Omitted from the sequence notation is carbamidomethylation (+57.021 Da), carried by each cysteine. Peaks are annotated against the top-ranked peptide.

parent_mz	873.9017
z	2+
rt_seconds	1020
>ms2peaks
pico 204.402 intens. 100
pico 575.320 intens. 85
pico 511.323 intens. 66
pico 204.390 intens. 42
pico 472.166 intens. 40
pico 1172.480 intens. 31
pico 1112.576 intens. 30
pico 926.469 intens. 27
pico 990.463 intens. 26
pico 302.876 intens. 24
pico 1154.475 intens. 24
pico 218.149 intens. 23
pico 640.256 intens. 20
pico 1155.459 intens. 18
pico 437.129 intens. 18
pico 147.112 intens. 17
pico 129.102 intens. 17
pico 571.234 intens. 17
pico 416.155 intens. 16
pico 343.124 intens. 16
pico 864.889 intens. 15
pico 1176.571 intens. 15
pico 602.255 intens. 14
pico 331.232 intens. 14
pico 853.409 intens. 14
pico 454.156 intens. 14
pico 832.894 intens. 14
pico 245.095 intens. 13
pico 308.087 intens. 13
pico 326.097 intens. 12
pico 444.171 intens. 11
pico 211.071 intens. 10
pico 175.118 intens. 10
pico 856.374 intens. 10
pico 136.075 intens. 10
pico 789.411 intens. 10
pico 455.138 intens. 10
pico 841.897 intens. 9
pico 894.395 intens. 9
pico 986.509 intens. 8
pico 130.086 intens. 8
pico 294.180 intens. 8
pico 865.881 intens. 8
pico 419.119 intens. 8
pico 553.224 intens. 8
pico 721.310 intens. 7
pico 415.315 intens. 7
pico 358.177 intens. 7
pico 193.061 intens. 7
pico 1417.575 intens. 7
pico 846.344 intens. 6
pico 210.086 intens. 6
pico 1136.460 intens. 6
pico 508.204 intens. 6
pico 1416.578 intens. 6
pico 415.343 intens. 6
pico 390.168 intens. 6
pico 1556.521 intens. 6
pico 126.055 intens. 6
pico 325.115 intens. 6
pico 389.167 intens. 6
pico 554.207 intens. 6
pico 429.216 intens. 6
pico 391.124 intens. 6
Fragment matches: -
Suggested sequence: no peptide assigned

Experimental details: The sample was sourced from Mus musculus. The sample: genotype: wild type; treatment: anti-MCCA antibody pull-down. The digest was prepared with trypsin. Recorded with HCD fragmentation (instrument: Q Exactive).